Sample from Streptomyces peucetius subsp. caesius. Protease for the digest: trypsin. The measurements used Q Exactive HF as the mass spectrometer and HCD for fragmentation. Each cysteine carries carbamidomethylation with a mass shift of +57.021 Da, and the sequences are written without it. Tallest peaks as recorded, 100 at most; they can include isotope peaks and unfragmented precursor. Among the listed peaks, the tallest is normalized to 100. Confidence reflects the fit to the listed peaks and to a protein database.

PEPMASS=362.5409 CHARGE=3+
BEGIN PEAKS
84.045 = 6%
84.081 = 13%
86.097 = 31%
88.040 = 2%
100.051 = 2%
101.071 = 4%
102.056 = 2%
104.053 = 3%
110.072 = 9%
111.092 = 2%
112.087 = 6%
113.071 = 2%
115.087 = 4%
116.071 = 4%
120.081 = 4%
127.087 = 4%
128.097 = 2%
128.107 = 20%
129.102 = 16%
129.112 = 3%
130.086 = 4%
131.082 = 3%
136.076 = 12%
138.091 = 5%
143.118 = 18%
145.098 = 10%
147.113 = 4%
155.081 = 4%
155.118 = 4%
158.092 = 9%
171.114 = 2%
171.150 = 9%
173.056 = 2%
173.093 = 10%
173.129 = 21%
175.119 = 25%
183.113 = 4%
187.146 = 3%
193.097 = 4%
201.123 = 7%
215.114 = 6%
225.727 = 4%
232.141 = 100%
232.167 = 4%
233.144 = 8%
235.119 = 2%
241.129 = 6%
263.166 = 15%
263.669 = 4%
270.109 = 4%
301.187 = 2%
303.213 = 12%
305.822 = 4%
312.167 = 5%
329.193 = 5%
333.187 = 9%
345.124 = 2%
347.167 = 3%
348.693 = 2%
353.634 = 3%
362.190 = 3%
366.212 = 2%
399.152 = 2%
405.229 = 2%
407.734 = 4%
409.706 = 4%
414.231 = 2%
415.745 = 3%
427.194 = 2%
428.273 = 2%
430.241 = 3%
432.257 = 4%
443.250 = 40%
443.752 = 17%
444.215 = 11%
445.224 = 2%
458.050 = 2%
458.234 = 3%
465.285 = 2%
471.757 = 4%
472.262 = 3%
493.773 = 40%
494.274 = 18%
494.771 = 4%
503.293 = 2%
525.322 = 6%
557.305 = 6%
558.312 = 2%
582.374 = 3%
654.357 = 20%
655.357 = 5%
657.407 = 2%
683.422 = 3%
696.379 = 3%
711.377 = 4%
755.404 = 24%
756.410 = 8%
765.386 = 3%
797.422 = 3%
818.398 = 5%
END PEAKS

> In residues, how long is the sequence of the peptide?
Peptide length = 10 residues.

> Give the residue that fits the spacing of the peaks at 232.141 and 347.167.
Observed difference: 115.026. Matching residue: aspartate (D). Residue mass: 115.027.

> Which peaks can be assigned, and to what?
175.12 y(1) +R, 232.14 y(2) +G, 347.17 y(3) +D, 557.31 y(5) +LP, 407.73 y(7)^2+ +TR, 443.25 y(8)^2+ +A, 493.77 y(9)^2+ +T, 201.12 b(2) +VT, 158.09 y(1)-17, 215.11 y(2)-17, 427.19 y(4)-17, 696.38 y(6)-17, 348.69 y(6)-17^2+, 797.42 y(7)-17, 183.11 b(2)-18, 173.13 a(2), 145.10 int. TA-28, 155.08 int. TA-18, 173.06 int. DG, 173.09 int. TA, 270.11 int. PDG, 329.19 int. ATR, 430.24 int. TATR, 86.10 immonium L/I, 88.04 immonium D, 112.09 immonium R-17, 129.11 immonium R, 233.14 y(2) M+1, 443.75 y(8)^2+ M+1, 494.27 y(9)^2+ M+1, 558.31 y(5) M+1

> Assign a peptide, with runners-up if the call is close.
* VTATRLPDGR, 99%

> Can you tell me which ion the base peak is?
m/z 232.141 is assigned as y(2), that is, the last 2 residues (GR), charge 1+.

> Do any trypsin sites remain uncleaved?
Uncut after R5; total 1.

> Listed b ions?
b2.

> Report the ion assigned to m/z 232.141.
For m/z 232.141, the assignment is y(2): the last 2 residues (GR), charge 1+.